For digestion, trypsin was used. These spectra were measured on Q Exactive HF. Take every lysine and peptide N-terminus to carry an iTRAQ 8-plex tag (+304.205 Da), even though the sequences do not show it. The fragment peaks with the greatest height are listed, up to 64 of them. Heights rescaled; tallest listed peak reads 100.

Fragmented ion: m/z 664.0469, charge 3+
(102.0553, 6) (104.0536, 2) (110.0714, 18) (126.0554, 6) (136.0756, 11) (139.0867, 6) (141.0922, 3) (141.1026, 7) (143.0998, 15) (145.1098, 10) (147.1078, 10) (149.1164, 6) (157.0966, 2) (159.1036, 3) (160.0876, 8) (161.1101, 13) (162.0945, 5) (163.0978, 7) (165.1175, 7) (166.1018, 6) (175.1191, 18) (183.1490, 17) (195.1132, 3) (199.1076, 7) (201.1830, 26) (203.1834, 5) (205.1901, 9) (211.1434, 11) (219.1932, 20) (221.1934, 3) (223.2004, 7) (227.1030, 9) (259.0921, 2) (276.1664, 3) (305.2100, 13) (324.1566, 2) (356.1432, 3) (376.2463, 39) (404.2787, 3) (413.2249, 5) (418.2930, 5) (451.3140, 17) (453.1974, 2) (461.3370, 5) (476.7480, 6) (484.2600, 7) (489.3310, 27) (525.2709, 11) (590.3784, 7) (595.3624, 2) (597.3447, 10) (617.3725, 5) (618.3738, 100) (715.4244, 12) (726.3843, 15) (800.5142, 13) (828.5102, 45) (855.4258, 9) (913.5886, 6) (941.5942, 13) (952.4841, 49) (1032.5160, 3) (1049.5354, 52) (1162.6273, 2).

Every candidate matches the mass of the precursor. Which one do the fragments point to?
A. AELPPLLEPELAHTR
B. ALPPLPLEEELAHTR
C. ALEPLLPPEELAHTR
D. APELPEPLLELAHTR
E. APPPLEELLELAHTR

Best fit: C
b and y ions matched: 11 for A, 9 for B, 18 for C, 8 for D and 7 for E.

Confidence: very strong
Marked peaks: 175.12 (y(1)); 276.17 (y(2)); 413.22 (y(3)); 484.26 (y(4)); 597.34 (y(5)); 726.38 (y(6)); 855.43 (y(7)); 952.48 (y(8)); 476.75 (y(8) 2+); 1049.54 (y(9)); 525.27 (y(9) 2+); 1162.63 (y(10)); 376.25 (b(1)); 489.33 (b(2)); 618.37 (b(3)); 715.42 (b(4)); 828.51 (b(5)); 941.59 (b(6)); 1032.52 (y(9)-NH3); 461.34 (a(2)); 590.38 (a(3)); 800.51 (a(5)); 183.15 (PL-CO internal); 195.11 (PP internal); 199.11 (EP-CO internal); 211.14 (PL internal); 227.10 (EP internal); 259.09 (EE internal); 324.16 (PPE internal); 356.14 (PEE internal); 453.20 (PPEE internal); 102.06 (imm. E); 110.07 (imm. H); 305.21 (cleaved tag)